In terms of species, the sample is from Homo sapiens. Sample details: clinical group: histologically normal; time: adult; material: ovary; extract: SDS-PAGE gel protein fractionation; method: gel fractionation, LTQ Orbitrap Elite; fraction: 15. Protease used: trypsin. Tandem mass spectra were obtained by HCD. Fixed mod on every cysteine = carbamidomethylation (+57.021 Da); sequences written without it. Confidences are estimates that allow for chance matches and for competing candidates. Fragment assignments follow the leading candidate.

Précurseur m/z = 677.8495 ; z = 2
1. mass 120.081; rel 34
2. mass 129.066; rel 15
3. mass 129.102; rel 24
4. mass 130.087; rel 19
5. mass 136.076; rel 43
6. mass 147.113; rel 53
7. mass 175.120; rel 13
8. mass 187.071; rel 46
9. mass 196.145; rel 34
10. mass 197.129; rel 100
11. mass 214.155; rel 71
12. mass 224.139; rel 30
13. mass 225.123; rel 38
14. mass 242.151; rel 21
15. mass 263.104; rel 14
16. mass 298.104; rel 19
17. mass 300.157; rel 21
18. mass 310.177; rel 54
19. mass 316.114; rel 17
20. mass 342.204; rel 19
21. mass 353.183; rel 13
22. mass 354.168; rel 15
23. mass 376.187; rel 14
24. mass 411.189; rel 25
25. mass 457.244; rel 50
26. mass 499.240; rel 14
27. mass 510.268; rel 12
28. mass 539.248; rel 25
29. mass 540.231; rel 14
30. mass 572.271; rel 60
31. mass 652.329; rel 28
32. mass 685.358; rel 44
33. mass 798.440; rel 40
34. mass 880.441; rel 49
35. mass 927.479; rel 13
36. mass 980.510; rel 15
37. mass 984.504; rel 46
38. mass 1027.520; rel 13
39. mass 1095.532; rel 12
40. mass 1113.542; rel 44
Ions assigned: y1 +K (147.11), y2 +Y (310.18), y3 +F (457.24), y4 +D (572.27), y5 +I (685.36), y6 +I (798.44), y7 +E (927.48), y8 +G (984.50), y9 +E (1113.54), b2 +QL (242.15), y1-H2O (129.10), y1-NH3 (130.09), y9-H2O (1095.53), b2-H2O (224.14), b2-NH3 (225.12), b3-H2O (353.18), b3-NH3 (354.17), b4-NH3 (411.19), b5-H2O (539.25), b5-NH3 (540.23), b6-H2O (652.33), b8-H2O (880.44), b9-H2O (1027.52), a2 (214.16), internal-EG (187.07), internal-DF (263.10), internal-EGE-H2O (298.10), internal-LEG (300.16), internal-EGE (316.11), internal-IID (342.20), internal-IDF (376.19), imm(F) (120.08), imm(Y) (136.08)
Best candidate: QLEGEIIDFYK
Estimated probability: 99%
Calculated mass: 1353.6816 Da
Precursor mass error: +2.1 ppm
Matched intensity: 84%
Measured neutral mass: 1353.684 Da